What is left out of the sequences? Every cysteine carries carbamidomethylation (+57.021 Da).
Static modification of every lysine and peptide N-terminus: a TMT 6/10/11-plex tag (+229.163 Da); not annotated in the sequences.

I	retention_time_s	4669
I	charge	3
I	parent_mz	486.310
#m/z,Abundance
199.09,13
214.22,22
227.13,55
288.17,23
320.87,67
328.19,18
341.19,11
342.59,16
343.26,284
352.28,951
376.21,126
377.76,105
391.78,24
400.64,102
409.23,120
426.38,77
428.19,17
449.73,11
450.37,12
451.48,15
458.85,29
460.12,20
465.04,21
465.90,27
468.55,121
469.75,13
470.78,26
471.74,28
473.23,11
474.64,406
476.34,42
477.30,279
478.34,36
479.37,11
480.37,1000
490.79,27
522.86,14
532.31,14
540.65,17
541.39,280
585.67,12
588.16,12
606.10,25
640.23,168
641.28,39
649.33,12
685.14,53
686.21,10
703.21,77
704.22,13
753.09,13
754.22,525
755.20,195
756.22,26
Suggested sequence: VVIVNPETK (favoured); else IIIANPETK (outside chance)
Different peptides fit this precursor.
Measured neutral mass: 1455.908 Da
Matched peaks, assuming the first:
320.87  b4²⁺
343.26  y4-H2O²⁺
352.28  y4²⁺
376.21  y1
377.76  b5²⁺
400.64  y5-NH3²⁺ or y5-H2O²⁺
409.23  y5²⁺
426.38  b6²⁺
458.85  y6²⁺
477.30  y2
478.34  y2 iso1
480.37  prec-H2O³⁺
490.79  b7²⁺
541.39  b8²⁺ or b3
606.10  y3
640.23  b4
641.28  b4 iso1
703.21  y4
704.22  y4 iso1
754.22  b5
755.20  b5 iso1

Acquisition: The sample was prepared from Mus musculus. Peptides were generated by digestion with trypsin. Method used for fragmentation: CID. Fragment m/z values are accurate only to about 0.5.